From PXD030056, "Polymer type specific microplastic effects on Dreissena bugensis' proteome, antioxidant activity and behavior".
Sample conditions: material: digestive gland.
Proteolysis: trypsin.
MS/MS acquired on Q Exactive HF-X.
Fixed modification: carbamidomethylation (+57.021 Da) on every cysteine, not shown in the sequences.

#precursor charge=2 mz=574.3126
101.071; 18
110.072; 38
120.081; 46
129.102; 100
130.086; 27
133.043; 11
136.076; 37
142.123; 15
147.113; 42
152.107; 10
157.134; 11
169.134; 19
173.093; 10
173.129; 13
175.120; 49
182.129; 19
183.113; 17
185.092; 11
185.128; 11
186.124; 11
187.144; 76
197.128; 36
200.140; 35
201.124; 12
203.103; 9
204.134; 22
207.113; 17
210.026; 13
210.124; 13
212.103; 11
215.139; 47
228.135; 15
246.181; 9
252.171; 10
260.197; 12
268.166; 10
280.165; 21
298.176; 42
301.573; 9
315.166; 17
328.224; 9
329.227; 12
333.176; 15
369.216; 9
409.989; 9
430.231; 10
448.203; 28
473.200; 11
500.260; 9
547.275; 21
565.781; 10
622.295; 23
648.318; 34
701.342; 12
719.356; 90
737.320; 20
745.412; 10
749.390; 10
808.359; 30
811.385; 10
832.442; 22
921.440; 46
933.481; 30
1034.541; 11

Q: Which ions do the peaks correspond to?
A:
m/z 147.113: y1 +K
m/z 204.134: y2 +G
m/z 333.176: y3 +E
m/z 448.203: y4 +D
m/z 547.275: y5 +V
m/z 648.318: y6 +T
m/z 719.356: y7 +A
m/z 832.442: y8 +I
m/z 933.481: y9 +T
m/z 1034.541: y10 +T
m/z 215.139: b2 +LT
m/z 129.102: y1-H2O
m/z 130.086: y1-NH3
m/z 186.124: y2-H2O
m/z 315.166: y3-H2O
m/z 701.342: y7-H2O
m/z 197.128: b2-H2O
m/z 298.176: b3-H2O
m/z 187.144: a2

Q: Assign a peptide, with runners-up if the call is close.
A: LTTIATVDEGK (almost certain, 99%)

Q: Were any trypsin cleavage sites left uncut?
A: No.

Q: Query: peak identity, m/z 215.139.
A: m/z 215.139 is due to b2, that is, the first 2 residues (LT), charge 1+.

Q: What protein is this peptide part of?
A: Regucalcin (DPMN_192708, A0A9D4BFX8, Dreissena polymorpha), residues 85 to 95; it is shared, with other genes numbering 1.

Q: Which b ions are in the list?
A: b2.